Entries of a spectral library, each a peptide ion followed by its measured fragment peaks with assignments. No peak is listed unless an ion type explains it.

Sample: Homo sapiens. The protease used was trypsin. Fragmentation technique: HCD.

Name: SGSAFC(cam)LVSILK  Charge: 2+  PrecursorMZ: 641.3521
117.066	98	a2
120.081	999	F immonium
129.102	365	y1-H2O
130.087	275	y1-NH3
131.081	95	internal SA-CO
133.043	99	C(cam) immonium
145.061	274	b2
147.113	429	y1
159.076	88	internal SA
169.097	75	internal VS-H2O
173.129	256	internal SI-CO
183.113	98	internal SI-H2O
187.107	100	internal VS
191.117	118	internal AF-CO
198.088	93	internal GSA-H2O
201.123	301	internal SI
214.082	525	b3-H2O
216.097	85	internal GSA
219.112	74	internal AF
232.093	311	b3
260.197	256	y2
274.123	109	internal C(cam)L
285.119	302	b4-H2O
303.130	92	b4
308.105	104	internal FC(cam)
373.192	88	internal C(cam)LV
373.282	78	y3
421.190	118	internal FC(cam)L
460.313	380	y4
559.384	194	y5
672.468	249	y6
832.495	425	y7
979.568	320	y8
P(correct): 0.99

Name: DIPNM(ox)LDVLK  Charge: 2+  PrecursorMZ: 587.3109
129.102	116	y1-H2O
130.086	64	y1-NH3
147.112	273	y1
201.123	962	a2
212.102	150	internal PN
229.116	50	b2
260.195	147	y2
261.124	29	internal M(ox)L
359.138	118	internal PNM(ox)
359.263	184	y3
441.255	218	y8-CH4SO^2+
464.742	132	y8-NH3^2+
473.256	999	y8^2+
569.238	52	b5-H2O
670.411	68	y6-CH4SO
686.310	65	internal PNM(ox)LDV
734.412	69	y6
784.454	114	y7-CH4SO
848.452	135	y7
881.506	151	y8-CH4SO
945.510	156	y8
P(correct): 0.99

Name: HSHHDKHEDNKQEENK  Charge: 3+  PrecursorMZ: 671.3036
147.112	251	y1
197.104	130	a2
207.088	66	b2-H2O
225.098	999	b2
243.144	46	y2-H2O
244.129	158	y2-NH3
253.094	70	internal HD
261.156	518	y2
275.125	178	internal HH
344.146	86	b3-H2O
362.157	84	b3
372.188	86	y3-H2O
390.151	146	internal HHD
390.202	47	y3
477.181	68	internal SHHD
499.214	41	b4
501.224	50	y4-H2O
519.238	77	y4
596.230	64	b5-H2O
614.240	408	b5
629.292	42	y5-H2O
647.292	57	y5
724.331	41	b6-H2O
742.341	138	b6
775.394	54	y6
889.430	152	y7
1004.462	131	y8
1123.471	45	b9
1133.497	183	y9
1270.557	68	y10
P(correct): 0.99